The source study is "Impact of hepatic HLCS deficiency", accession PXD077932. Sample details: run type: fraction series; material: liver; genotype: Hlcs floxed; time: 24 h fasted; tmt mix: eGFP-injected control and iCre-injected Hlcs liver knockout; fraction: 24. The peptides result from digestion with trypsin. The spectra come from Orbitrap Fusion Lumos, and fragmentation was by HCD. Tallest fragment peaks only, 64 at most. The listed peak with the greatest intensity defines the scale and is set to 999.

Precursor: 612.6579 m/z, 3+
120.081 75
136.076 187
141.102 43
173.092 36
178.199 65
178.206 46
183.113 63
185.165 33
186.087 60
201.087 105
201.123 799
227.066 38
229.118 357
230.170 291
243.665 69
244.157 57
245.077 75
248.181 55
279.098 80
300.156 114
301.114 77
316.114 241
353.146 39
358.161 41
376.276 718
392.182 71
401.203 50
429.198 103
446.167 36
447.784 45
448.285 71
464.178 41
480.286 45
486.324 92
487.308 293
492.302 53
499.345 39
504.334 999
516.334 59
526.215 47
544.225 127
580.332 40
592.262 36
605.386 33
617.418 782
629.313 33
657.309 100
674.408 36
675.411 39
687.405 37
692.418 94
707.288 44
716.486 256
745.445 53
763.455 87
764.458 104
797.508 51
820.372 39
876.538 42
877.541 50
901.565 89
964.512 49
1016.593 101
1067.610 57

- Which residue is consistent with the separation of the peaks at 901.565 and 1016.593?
  The spacing comes out at 115.028. That corresponds to aspartate (D), residue mass 115.027.

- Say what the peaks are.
    136.08 immonium Y
  173.09 int. AE-CO
  186.09 int. GQ
  201.09 int. AE
  201.12 a2
  227.07 int. ED-H2O
  229.12 b2
  230.17 intact tag
  244.16 y2-NH3^2+
  245.08 int. ED
  279.10 int. YD
  300.16 b3
  301.11 int. DGQ
  316.11 int. AED
  358.16 int. EDL
  376.28 y1
  392.18 int. DLY
  401.20 a4
  429.20 b4
  464.18 int. YDGQ
  486.32 y2-H2O
  487.31 y2-NH3
  504.33 y2
  526.22 b5-H2O
  544.23 b5
  617.42 y3
  629.31 a6
  657.31 b6
  716.49 y4
  820.37 b7
  901.57 y6
  1016.59 y7

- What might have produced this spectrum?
  DLAEDLYDGQVLQK[TMT6plex]
How sure: 0.99

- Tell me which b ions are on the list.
  b2, b3, b4, b5, b6 and b7.

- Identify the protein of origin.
  Alpha-parvin (Parva, Q9EPC1), residues 118 to 131.

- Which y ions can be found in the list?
  y1, y2, y3, y4, y6 and y7.

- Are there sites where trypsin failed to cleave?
  Count: 0.